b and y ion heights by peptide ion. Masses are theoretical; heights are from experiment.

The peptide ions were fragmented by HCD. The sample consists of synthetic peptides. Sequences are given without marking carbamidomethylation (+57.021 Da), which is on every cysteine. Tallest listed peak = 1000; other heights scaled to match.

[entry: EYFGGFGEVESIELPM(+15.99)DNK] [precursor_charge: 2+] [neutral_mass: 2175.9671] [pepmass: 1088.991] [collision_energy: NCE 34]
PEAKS
147.11/37 = y1
261.16/124 = y2
293.11/150 = b2
376.18/104 = y3
497.20/10 = b4
523.22/54 = y4
554.22/37 = b5
620.27/1000 = y5
701.29/21 = b6
733.35/137 = y6
758.31/14 = b7
862.40/96 = y7
887.36/34 = b8
975.48/40 = y8
986.43/11 = b9
1062.51/79 = y9
1191.56/60 = y10
1290.62/39 = y11
1476.69/32 = y13
$$$$

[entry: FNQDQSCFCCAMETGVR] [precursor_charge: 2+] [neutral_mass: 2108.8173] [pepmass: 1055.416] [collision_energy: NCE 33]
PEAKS
175.12/511 = y1
262.12/596 = b2
331.21/350 = y3
390.18/137 = b3
432.26/783 = y4
505.20/259 = b4
561.30/519 = y5
633.26/100 = b5
692.34/502 = y6
763.38/480 = y7
923.41/674 = y8
1083.44/1000 = y9
1230.51/917 = y10
1390.54/862 = y11
1477.57/996 = y12
1605.63/365 = y13
1720.65/336 = y14
1848.71/72 = y15
$$$$

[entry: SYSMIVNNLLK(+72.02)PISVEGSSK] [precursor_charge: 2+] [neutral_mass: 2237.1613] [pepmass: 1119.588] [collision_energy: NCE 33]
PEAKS
147.11/26 = y1
234.14/44 = y2
251.10/134 = b2
321.18/37 = y3
338.13/306 = b3
378.20/179 = y4
469.18/80 = b4
507.24/213 = y5
582.26/41 = b5
606.31/98 = y6
681.33/11 = b6
693.34/331 = y7
806.43/24 = y8
903.48/1000 = y9
909.41/15 = b8
1022.50/41 = b9
1103.59/258 = y10
1216.68/135 = y11
1329.76/45 = y12
1443.81/45 = y13
1557.85/53 = y14
1656.92/31 = y15
$$$$

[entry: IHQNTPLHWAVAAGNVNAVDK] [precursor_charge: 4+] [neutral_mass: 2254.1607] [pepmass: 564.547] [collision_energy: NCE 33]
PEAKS
147.11/267 = y1
251.15/616 = b2
262.14/583 = y2
361.21/299 = y3
379.21/155 = b3
432.25/347 = y4
471.25/453 = b8^2
493.25/95 = b4
546.29/711 = y5
594.30/75 = b5
599.81/1000 = b10^2
645.36/258 = y6
649.34/821 = b11^2
684.86/676 = b12^2
720.38/89 = b13^2
748.89/196 = b14^2
759.40/142 = y7
804.44/217 = b7
805.91/191 = b15^2
816.42/218 = y8
941.50/138 = b8
1198.61/79 = b10
$$$$

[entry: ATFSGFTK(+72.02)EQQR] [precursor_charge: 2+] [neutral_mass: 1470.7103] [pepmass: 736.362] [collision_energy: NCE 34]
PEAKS
173.09/176 = b2
175.12/433 = y1
303.18/115 = y2
320.16/24 = b3
407.19/28 = b4
431.24/251 = y3
464.21/28 = b5
504.76/26 = y7^2
560.28/415 = y4
576.79/23 = y9^2
760.39/486 = y5
861.44/848 = y6
1008.51/459 = y7
1065.53/1000 = y8
1152.56/977 = y9
1299.63/262 = y10
$$$$

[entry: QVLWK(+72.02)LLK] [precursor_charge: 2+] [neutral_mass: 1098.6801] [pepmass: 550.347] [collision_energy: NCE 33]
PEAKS
147.11/583 = y1
228.13/250 = b2
260.20/376 = y2
341.22/64 = b3
373.28/388 = y3
380.24/92 = y5^2
436.78/71 = y6^2
527.30/17 = b4
573.40/859 = y4
727.41/32 = b5
759.48/936 = y5
872.56/1000 = y6
971.63/93 = y7
$$$$

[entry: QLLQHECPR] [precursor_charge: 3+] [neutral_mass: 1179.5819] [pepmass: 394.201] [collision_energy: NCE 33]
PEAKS
175.12/387 = y1
242.15/86 = b2
272.17/360 = y2
349.66/493 = y5^2
413.68/26 = y6^2
432.20/579 = y3
470.23/69 = y7^2
561.24/1000 = y4
698.30/605 = y5
826.36/88 = y6
$$$$

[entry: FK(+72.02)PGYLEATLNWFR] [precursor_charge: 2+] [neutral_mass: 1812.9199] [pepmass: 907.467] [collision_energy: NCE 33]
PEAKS
175.12/102 = y1
322.19/44 = y2
348.19/185 = b2
445.24/10 = b3
508.27/42 = y3
622.31/67 = y4
665.33/6 = b5
733.88/47 = y12^2
735.39/71 = y5
833.93/5 = y13^2
836.44/148 = y6
1036.52/326 = y8
1149.61/240 = y9
1312.67/73 = y10
1369.69/140 = y11
1466.74/1000 = y12
$$$$

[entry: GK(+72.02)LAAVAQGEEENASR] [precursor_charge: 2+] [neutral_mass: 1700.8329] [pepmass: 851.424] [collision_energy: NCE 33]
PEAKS
175.12/1000 = y1
258.14/684 = b2
371.23/209 = b3
442.27/66 = b4
513.30/87 = b5
630.79/91 = y12^2
705.32/173 = y6
822.91/78 = y15^2
891.38/204 = y8
1019.44/123 = y9
1090.48/602 = y10
1189.54/771 = y11
1260.58/118 = y12
1331.62/256 = y13
1444.70/78 = y14
$$$$